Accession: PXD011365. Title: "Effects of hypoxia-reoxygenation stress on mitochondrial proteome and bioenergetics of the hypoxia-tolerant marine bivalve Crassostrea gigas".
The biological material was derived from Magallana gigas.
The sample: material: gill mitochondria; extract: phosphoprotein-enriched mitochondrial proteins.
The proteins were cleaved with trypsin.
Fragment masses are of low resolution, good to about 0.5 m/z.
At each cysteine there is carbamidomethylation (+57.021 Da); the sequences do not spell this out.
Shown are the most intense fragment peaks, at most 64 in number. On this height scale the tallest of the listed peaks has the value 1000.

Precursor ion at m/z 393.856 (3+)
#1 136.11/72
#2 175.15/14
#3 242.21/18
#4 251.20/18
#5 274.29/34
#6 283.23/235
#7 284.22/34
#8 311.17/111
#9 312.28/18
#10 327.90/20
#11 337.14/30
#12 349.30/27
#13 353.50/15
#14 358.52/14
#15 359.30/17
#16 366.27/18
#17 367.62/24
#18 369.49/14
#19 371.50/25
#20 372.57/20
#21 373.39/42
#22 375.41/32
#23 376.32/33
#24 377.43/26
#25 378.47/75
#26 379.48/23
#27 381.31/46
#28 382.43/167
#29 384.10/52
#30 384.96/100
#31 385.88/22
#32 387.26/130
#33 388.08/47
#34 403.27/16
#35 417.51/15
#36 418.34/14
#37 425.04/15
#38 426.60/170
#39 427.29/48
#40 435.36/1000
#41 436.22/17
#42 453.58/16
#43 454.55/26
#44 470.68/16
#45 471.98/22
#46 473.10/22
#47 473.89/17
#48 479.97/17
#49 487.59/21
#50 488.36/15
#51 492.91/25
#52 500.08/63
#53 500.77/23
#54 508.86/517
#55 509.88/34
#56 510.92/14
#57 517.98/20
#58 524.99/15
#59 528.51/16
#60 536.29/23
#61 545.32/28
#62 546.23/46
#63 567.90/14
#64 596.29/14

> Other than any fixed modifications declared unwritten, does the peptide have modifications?
None to report.

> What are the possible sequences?
YFNTNHEVR
Posterior probability: 99%
Could also be: none

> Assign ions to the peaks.
- 435.36: y7(2+)
- 508.86: y8(2+)
- 283.23: a2
- 426.60: y7-H2O(2+) or y7-NH3(2+)
- 311.17: b2
- 274.29: y2

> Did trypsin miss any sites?
No site was missed.

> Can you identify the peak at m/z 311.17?
m/z 311.17 is due to b2, that is, the first 2 residues (YF), charge 1+.

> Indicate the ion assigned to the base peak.
The ion at m/z 435.36 is y7(2+), corresponding to the last 7 residues (NTNHEVR), charge 2+.